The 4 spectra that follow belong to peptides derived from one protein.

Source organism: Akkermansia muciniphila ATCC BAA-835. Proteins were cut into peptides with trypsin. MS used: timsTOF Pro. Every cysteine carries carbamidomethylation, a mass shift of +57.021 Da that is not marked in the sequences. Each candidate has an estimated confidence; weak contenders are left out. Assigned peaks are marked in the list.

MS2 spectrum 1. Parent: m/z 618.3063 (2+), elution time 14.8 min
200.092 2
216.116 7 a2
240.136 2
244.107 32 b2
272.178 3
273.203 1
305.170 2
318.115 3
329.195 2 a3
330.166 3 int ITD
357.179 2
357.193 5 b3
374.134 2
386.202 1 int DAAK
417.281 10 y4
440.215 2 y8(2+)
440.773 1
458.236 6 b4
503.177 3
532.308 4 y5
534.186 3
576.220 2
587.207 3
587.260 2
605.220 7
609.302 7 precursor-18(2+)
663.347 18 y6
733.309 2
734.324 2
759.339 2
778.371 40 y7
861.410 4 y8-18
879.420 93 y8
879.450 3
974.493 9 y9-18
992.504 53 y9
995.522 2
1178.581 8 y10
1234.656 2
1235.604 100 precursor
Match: GWITDMDAAKK (prob. 99%)

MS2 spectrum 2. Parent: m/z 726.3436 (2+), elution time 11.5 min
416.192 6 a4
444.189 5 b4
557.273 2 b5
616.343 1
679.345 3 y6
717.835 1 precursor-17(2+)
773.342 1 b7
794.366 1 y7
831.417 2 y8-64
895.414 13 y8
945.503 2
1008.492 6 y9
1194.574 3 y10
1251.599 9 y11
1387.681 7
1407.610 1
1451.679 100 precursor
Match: AEGWITDM[Oxidation]DAAKK (prob. 99%)

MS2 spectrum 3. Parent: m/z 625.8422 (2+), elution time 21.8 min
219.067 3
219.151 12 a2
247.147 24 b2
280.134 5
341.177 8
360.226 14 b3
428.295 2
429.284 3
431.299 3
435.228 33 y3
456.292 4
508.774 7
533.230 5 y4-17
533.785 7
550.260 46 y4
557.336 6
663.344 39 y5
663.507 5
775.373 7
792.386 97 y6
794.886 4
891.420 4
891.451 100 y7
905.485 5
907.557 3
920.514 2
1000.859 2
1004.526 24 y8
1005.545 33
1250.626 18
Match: FVLVELDYPR (prob. 99%)

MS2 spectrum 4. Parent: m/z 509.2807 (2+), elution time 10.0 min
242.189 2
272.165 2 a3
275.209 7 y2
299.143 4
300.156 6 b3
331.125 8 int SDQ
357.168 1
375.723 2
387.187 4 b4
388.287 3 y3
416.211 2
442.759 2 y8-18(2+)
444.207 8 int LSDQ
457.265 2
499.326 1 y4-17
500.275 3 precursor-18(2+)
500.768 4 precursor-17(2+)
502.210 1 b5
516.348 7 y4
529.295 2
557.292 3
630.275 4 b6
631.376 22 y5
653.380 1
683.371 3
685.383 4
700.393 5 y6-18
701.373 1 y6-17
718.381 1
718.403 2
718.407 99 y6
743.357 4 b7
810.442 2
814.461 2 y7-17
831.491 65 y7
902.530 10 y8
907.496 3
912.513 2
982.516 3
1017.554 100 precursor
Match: DALSDQLKK (prob. 99%)

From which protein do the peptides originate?
Thioredoxin domain (Amuc_0147, B2ULU7).

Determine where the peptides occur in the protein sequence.
AEGWITDMDAAKK (20-32), GWITDMDAAKK (22-32), FVLVELDYPR (75-84), DALSDQLKK (205-213).

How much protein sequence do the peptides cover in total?
32 of 321 residues (10%).